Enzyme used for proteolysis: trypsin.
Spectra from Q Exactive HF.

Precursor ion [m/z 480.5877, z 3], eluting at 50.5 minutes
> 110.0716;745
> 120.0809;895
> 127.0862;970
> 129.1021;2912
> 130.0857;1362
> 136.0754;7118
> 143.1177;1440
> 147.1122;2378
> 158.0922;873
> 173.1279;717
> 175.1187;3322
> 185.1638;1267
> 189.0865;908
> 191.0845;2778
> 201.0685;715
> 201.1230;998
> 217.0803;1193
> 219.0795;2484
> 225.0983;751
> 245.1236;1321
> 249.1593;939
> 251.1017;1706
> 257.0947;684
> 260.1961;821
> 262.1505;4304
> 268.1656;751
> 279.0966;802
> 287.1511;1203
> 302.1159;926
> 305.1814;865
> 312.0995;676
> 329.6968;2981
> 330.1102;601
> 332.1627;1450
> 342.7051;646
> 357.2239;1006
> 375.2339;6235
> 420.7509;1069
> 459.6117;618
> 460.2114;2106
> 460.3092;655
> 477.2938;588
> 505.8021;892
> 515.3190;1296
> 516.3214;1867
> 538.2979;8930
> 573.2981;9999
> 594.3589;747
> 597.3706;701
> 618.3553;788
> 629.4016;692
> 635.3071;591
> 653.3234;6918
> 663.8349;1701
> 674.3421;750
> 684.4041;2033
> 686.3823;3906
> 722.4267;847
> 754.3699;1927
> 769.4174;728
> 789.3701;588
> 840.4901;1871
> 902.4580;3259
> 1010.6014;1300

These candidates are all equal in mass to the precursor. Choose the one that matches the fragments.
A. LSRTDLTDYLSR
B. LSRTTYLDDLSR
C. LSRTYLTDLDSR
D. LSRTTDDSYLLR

(A)
Match counts for b and y ions: 13 for A, 6 for B, 5 for C and 6 for D.

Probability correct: 0.99
Peaks accounted for: imm Y 136.0754, y1-17 158.0922, a2 173.1279, y1 175.1187, internal TD-28 189.0865, b2 201.1230, internal TD 217.0803, y2-17 245.1236, internal DY-28 251.1017, y2 262.1505, internal DY 279.0966, b5^2 287.1511, b3 357.2239, y3 375.2339, internal SRTD 460.2114, y4 538.2979, b5 573.2981, y5-18 635.3071, y5 653.3234, y11^2 663.8349, b6 686.3823, y6 754.3699, b7-18 769.4174, b8 902.4580
Probable second peptide in the scan: M[+15.9949]ALVGLGVSHSILK (3+, m/z 480.95): y1 147.1122, b2 219.0795, y2 260.1961, b3 332.1627, y4 460.3092, y5 597.3706, y6 684.4041, y8 840.4901, y10 1010.6014